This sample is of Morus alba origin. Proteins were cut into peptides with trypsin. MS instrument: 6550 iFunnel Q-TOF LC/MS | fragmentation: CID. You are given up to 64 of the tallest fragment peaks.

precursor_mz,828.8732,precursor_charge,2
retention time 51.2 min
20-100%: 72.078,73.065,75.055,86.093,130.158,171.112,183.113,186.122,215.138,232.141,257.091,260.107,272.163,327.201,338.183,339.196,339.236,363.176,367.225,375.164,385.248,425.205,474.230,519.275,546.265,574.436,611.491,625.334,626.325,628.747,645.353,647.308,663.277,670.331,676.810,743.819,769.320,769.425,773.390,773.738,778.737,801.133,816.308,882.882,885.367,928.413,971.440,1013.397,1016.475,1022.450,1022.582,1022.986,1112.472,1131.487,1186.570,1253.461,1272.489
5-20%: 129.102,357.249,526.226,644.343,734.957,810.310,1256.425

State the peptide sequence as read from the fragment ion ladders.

For the precursor at m/z 828.8732 in charge state 2+, the neutral mass is 1655.732 Da.

From a start of water plus a proton (19.018), the y ions read from the C-terminal end:
y2 232.141: +213.123 = possibly G + R, or N + V (order not shown)
y3 363.176: +131.035 = M
y 769.320: +406.144 = a gap that this step does not resolve
y 1013.397: +244.077 = possibly D + E, or M(+15.99) + P (order not shown)
y 1112.472: +99.075 = V
y 1272.489: +160.017 = C(+57.02)
The last y ion falls 384.25 short of MH+, which corresponds to a gap that this step does not resolve

b series read N-terminus first; origin at a proton (1.007):
b2 171.112: +170.105 = possibly A + V, or G + L/I (order not shown)
b3 272.163: +101.051 = T
b4 385.248: +113.085 = L/I
b6 644.343: +259.095 = possibly C(+57.02) + V, or M + Q (order not shown)
b7 773.390: +129.047 = E
b9 1016.475: +243.085 = possibly D + Q, or E + N, or G + W (order not shown)
b10 1131.487: +115.012 = D

Joining the ladders at b 773.390 and y 769.320: 115.04 = D
Joining the ladders at b 1016.475 and y 769.320: 128.05 = Q
Joining the ladders at b 1131.487 and y 363.176: 163.08 = Y

What the steps support is [170.105 Da]TLC[Carbamidomethyl]VEDQDYM[213.123 Da]; they leave the rest open. Read L as L or I.

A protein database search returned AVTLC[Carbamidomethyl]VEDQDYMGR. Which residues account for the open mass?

170.105 = AV (calculated 170.106)
213.123 = GR (calculated 213.123)
Its calculated mass is 1655.728 Da, and the precursor gives 1655.732.

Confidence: very strong, 99%
Matched peaks:
mz,ion
72.078,immonium V
171.112,b2
232.141,y2
272.163,b3
357.249,a4
363.176,y3
385.248,b4
626.325,b6-H2O
644.343,b6
743.819,y12++
769.320,y6
773.390,b7
1013.397,y8
1016.475,b9
1112.472,y9
1131.487,b10
1272.489,y10